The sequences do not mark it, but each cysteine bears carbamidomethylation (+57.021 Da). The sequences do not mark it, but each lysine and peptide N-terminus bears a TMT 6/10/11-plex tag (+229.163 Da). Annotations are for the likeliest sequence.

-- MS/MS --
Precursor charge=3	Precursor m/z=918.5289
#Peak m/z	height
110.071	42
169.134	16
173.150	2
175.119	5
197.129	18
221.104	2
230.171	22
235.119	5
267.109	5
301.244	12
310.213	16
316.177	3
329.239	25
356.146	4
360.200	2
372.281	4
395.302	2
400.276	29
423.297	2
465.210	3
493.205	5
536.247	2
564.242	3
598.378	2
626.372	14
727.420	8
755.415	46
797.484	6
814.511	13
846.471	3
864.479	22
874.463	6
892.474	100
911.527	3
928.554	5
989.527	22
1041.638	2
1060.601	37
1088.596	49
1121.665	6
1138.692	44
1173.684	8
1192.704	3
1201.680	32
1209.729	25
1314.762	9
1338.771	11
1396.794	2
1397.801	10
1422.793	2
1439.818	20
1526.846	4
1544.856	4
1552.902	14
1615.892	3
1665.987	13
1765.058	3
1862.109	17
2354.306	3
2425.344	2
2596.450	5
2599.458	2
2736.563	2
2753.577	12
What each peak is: 175.119 is y1; 360.200 is y3; 814.511 is y5; 928.554 is y6; 1041.638 is y7; 1138.692 is y8; 1209.729 is y9; 1338.771 is y10; 1439.818 is y11; 1552.902 is y12; 1665.987 is y13; 1765.058 is y14; 1862.109 is y15; 2354.306 is y19; 2425.344 is y20; 329.239 is b1; 400.276 is b2; 626.372 is b4; 755.415 is b5; 892.474 is b6; 989.527 is b7; 1088.596 is b8; 1201.680 is b9; 1314.762 is b10; 1544.856 is b12; 1615.892 is b13; 797.484 is y5-NH3; 911.527 is y6-NH3; 1121.665 is y8-NH3; 1192.704 is y9-NH3; 1422.793 is y11-NH3; 874.463 is b6-H2O; 1397.801 is b11-H2O; 1526.846 is b12-H2O; 301.244 is a1; 372.281 is a2; 598.378 is a4; 727.420 is a5; 864.479 is a6; 1060.601 is a8; 1173.684 is a9; 2753.577 is p; 169.134 is PV-CO internal; 197.129 is PV internal; 235.119 is HP internal; 267.109 is EH internal; 310.213 is PVL internal; 356.146 is PEE internal; 423.297 is PVLL internal; 493.205 is PEEH internal; 110.071 is imm H; 230.171 is tag ion
Suggested sequence: VAPEEHPVLLTEAPLNPKANR
Certainty: 0.99
Theoretical neutral mass: 2752.5641 Da
Intensity explained: 96%

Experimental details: This one is from Homo sapiens. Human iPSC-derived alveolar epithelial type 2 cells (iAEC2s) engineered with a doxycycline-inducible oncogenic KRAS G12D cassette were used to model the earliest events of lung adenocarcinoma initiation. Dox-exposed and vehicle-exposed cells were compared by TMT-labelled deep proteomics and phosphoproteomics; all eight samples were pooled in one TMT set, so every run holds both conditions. Sample details: strain: iPSC line with NKX2-1 GFP and SFTPC tdTomato reporters; material: iPSC-derived alveolar epithelial type 2 cells; genotype: doxycycline-inducible KRAS G12D in AAVS1; extract: whole proteome; tmt mix: doxycycline vs vehicle. Proteins were digested with trypsin. Spectra were acquired on Q Exactive HF-X. Fragment m/z values are singly charged equivalents where a charge could be assigned, and as recorded otherwise.